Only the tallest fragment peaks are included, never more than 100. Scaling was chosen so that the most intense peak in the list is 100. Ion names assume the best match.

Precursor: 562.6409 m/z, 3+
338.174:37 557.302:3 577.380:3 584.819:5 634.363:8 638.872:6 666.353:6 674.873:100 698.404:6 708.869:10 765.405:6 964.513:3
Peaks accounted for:
* 708.869 = y12²⁺
* 765.405 = y13²⁺
* 577.380 = b5
* 964.513 = b9
* 674.873 = b12²⁺
* 666.353 = b12-NH3²⁺
Possible sequences:
1) RLPPIQSGDRIDYR 0.90
Elemental formula: C73H120N24O22
Theoretical neutral mass: 1684.9009 Da
Error: -0.0 ppm
Bond coverage: 5 of 13
Protein: Small ribosomal subunit protein bS18c (rps18, P56807)
Protein positions: 18-31
Observed mass: 1684.901 Da

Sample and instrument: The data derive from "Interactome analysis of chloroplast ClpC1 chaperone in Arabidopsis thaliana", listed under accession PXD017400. In terms of species, the sample is from Arabidopsis thaliana. Sample conditions: material: rosette leaf, StrepTactin affinity eluate. Digestion of the proteins employed trypsin. Analysis was carried out on Q Exactive.